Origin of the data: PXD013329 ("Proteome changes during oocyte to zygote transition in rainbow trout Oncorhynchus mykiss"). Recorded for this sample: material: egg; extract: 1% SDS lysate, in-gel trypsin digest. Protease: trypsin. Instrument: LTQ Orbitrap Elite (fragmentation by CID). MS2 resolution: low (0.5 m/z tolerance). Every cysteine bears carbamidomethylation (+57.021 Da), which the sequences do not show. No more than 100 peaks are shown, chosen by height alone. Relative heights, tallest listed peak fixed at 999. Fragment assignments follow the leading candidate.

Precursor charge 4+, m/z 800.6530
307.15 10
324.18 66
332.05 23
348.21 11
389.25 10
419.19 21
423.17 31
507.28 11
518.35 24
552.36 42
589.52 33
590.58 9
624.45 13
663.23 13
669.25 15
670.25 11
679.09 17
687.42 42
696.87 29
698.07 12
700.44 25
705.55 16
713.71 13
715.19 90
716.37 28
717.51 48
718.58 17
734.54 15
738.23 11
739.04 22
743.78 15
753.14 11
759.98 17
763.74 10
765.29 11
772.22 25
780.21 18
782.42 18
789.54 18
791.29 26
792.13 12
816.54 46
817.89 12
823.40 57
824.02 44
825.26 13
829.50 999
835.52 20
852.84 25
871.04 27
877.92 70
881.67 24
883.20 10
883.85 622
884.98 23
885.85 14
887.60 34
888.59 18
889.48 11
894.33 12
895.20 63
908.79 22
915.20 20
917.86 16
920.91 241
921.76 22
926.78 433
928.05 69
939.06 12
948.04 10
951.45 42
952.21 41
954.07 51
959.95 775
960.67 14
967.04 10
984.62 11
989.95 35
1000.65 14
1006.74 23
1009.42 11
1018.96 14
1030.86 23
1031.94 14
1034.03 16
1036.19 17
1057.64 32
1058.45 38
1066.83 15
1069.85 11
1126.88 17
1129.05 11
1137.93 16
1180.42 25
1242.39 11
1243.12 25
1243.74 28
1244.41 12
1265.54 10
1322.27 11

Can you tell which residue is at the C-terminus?
Lysine, symbol K.

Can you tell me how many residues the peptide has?
28 residues long.

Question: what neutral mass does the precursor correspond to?
Subtract 1.00728 from the m/z and multiply the result by 4: 3198.583 Da.

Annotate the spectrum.
y4 (419.19), y5 (518.35), y6 (589.52), y7 (717.51), y8 (816.54), y9 (887.60), y14++ (739.04), y16++ (852.84), y20++ (1057.64), y23+++ (829.50), y24+++ (883.85), y25+++ (926.78), y26+++ (959.95), b2 (324.18), b3 (423.17), b4 (552.36), b5 (715.19), y7-NH3 (700.44), y25-H2O+++ or y25-NH3+++ (920.91), y6 M+1 (590.58), b5 M+1 (716.37), y7 M+1 (718.58), y9 M+1 (888.59)

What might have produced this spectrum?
{"YCVEYPNCPAELVKPIHELAVQAVANSK": "firm, 99%"}

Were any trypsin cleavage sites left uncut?
Zero missed sites.